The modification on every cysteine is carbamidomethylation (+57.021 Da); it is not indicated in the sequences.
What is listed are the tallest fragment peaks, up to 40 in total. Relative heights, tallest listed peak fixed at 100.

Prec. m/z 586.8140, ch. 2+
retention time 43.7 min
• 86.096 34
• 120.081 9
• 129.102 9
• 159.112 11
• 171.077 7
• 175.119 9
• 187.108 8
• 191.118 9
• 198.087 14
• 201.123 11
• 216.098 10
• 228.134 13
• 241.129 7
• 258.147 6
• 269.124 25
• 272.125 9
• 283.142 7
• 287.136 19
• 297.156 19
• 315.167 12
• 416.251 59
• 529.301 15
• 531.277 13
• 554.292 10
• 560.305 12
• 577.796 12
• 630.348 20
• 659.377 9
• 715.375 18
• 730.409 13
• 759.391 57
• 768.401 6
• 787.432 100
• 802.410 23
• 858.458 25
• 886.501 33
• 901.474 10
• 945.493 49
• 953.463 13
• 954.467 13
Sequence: GASAVGAVENAVK
Chance of being right: 0.90
Modified residues: none | Calculated monoisotopic mass: 1171.6197 Da | Error: -5.3 ppm | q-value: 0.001 | Source protein: Mitochondrial carrier superfamily protein (TGME49_216660, A0A125YFT1) | Protein's organism: Toxoplasma gondii | Precursor neutral mass: 1171.613 Da
What each peak is: y8 = 787.43, y9 = 886.50, b4-H2O = 269.12, b4 = 287.14, b3-H2O = 198.09, y7 = 730.41, y5 = 560.31, b3 = 216.10, y1-H2O = 129.10, y6 = 659.38, internal SAV = 258.15
Likely co-fragmented peptide: GGISVEVDPATK, 2+, precursor 586.81. Ions: b3 = 228.13, b4 = 315.17, y4 = 416.25, y5 = 531.28, y6 = 630.35, y7 = 759.39, y8 = 858.46, y9 = 945.49

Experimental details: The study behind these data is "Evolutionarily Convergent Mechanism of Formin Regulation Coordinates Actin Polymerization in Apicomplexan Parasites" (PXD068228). The biological source of the sample is Toxoplasma gondii ME49. Conditions of this sample: strain: ME49; extract: in-gel tryptic digest. Digestion protease: trypsin. Spectra were acquired on Orbitrap Eclipse.